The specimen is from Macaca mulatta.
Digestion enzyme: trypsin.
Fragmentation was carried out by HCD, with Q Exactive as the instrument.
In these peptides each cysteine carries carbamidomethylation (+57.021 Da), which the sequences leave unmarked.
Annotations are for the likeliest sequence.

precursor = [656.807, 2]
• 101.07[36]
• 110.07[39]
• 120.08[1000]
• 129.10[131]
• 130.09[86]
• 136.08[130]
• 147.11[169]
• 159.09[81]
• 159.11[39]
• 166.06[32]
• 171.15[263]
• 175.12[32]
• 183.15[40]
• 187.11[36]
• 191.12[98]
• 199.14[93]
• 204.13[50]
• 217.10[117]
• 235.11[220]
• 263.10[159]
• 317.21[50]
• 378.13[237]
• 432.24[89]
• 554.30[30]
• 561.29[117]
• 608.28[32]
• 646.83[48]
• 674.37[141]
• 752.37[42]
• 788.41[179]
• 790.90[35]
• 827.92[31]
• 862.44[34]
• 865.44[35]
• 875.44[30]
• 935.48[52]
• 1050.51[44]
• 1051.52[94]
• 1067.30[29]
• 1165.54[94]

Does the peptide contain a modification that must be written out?
No reportable modification.

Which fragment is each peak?
imm F = 120.08, y1-H2O = 129.10, y1-NH3 = 130.09, y1 = 147.11, a2 = 235.11, b2 = 263.10, y3 = 317.21, b3 = 378.13, y4 = 432.24, y5 = 561.29, y6 = 674.37, y7 = 788.41, y8 = 935.48, y9 = 1050.51, y10 = 1165.54

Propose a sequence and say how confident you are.
FDDFNLEDAVK
Certainty: confident, 99%

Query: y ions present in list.
y1, y3, y4, y5, y6, y7, y8, y9 and y10.

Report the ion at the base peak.
m/z: 120.08 | Ion: imm F | Description: the immonium ion of phenylalanine

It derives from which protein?
CD99 antigen-like protein 2 (CD99L2, F6TXJ6), residues 27 to 37 (shared; other genes: 1).

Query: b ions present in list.
b2 and b3.